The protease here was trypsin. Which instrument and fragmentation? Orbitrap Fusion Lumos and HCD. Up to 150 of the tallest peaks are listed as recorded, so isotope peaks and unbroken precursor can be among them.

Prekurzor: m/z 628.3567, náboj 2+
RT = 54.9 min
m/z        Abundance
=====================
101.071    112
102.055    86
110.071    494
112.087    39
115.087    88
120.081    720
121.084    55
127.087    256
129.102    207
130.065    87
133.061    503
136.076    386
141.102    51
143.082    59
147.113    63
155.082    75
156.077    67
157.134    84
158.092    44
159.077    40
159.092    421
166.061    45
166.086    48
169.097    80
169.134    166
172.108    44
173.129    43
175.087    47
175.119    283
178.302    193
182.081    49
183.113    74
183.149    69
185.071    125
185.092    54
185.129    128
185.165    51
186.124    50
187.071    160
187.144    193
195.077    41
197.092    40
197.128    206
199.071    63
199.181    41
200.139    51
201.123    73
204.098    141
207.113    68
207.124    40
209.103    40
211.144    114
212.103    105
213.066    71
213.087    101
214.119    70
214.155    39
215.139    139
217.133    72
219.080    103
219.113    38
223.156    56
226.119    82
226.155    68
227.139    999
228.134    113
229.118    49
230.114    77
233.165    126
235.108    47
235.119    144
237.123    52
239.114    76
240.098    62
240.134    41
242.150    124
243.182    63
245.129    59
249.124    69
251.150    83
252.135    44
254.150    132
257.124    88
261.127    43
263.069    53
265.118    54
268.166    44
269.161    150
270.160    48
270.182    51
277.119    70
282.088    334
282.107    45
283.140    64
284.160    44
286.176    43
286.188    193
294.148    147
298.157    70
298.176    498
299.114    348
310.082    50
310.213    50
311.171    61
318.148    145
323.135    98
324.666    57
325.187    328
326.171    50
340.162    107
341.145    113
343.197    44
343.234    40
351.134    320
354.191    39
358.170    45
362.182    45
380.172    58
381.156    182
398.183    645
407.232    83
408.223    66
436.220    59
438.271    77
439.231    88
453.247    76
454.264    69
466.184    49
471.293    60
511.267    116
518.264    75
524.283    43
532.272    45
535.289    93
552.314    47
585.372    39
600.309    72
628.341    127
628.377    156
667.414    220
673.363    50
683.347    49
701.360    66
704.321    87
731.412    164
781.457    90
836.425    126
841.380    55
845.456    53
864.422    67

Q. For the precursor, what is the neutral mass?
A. 1254.699 Da, obtained as 2 × (m/z − 1.00728).

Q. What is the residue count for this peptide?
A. It contains 11 residues.

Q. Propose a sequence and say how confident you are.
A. (ac)-ALALNPVQIM(ox)K
Confidence: 99%

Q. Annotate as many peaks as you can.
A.
| m/z | ion |
|---|---|
| 147.113 | y1 |
| 294.148 | y2 |
| 407.232 | y3 |
| 535.289 | y4 |
| 731.412 | y6 |
| 845.456 | y7 |
| 227.139 | b2 |
| 298.176 | b3 |
| 129.102 | y1-18 |
| 277.119 | y2-17 |
| 343.234 | y3-64 |
| 471.293 | y4-64 |
| 518.264 | y4-17 |
| 667.414 | y6-64 |
| 781.457 | y7-64 |
| 270.182 | a3 |
| 101.071 | imm. Q |

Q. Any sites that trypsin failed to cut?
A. There are none.

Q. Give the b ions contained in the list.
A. b2 and b3.

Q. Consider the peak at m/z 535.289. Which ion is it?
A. The peak at m/z 535.289 comes from y4, that is, the last 4 residues (QIMK), charge 1+.